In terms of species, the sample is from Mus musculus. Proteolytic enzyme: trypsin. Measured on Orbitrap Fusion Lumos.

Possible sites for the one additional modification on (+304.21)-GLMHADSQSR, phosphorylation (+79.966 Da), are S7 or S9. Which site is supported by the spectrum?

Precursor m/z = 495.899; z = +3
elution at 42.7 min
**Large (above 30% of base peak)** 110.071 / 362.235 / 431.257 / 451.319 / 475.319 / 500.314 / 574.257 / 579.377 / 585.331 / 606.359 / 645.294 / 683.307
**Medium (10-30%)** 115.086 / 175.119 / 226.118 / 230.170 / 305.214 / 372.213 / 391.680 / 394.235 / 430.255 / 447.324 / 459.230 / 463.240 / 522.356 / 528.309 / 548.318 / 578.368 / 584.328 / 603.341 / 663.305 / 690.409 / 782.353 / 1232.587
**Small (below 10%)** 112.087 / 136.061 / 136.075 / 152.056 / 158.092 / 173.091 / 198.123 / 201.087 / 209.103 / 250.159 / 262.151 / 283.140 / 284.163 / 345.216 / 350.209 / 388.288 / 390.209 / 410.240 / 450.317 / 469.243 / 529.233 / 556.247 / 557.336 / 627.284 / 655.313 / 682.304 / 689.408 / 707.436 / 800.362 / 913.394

It is on S7, making the peptide (+304.21)-GLMHADS(+79.97)QSR. y2 at 262.151 and y3 at 390.209: consistent with S7, not with S9.

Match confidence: 99%
Explained peaks:
| m/z | ion |
|---|---|
| 475.319 | b2 |
| 645.294 | y6-H3PO4 |
| 606.359 | b3 |
| 110.071 | imm(H) |
| 574.257 | y5-H3PO4 |
| 362.235 | b1 |
| 782.353 | y7-H3PO4 |
| 175.119 | y1 |
| 447.324 | a2 |
| 459.230 | y4-H3PO4 |
| 578.368 | a3 |
| 391.680 | y7-H3PO4++ |
| 305.214 | tag ion |
| 463.240 | p-H3PO4+++ |
| 372.213 | b4++ |
| 913.394 | y8-H3PO4 |
| 158.092 | y1-NH3 |
| 390.209 | y3 |
| 209.103 | internal HA |
| 262.151 | y2 |
| 112.087 | imm(R-NH3) |